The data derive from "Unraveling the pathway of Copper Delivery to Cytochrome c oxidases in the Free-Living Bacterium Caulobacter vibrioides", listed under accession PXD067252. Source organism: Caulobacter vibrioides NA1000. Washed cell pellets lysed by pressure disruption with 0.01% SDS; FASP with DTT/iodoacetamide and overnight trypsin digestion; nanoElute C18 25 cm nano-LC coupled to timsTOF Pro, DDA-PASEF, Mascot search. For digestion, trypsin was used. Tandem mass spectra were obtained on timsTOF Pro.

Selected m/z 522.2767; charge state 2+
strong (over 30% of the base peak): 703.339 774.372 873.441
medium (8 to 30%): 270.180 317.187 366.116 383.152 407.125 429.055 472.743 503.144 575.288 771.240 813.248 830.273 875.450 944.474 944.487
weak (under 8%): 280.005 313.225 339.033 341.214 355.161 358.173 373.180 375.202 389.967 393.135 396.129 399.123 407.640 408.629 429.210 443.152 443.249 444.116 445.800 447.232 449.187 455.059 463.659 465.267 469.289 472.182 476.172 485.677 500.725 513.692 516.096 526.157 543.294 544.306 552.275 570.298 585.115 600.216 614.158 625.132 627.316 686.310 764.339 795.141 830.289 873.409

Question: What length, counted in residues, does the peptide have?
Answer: Length: 10 residues.

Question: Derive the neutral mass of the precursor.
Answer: A neutral mass of 1042.539 Da follows from (m/z − 1.00728) × 2.

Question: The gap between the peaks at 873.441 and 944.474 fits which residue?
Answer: The observed gap, 71.033, agrees with the residue mass of alanine (A), 71.037.

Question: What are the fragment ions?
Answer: 375.20 [y3 +AER] | 575.29 [y5 +EA] | 703.34 [y6 +Q] | 774.37 [y7 +A] | 873.44 [y8 +V] | 944.47 [y9 +A] | 472.74 [y9^2] | 270.18 [b3 +VAV] | 341.21 [b4 +A] | 358.17 [y3-NH3] | 429.21 [y4-NH3] | 686.31 [y6-NH3] | 313.23 [a4]

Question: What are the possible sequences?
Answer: {"VAVAQEAAER": 0.99}

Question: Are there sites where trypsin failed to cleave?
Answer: There are none.

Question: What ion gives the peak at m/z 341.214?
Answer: m/z: 341.214 | Ion: b4 | Description: the first 4 residues (VAVA), charge 1+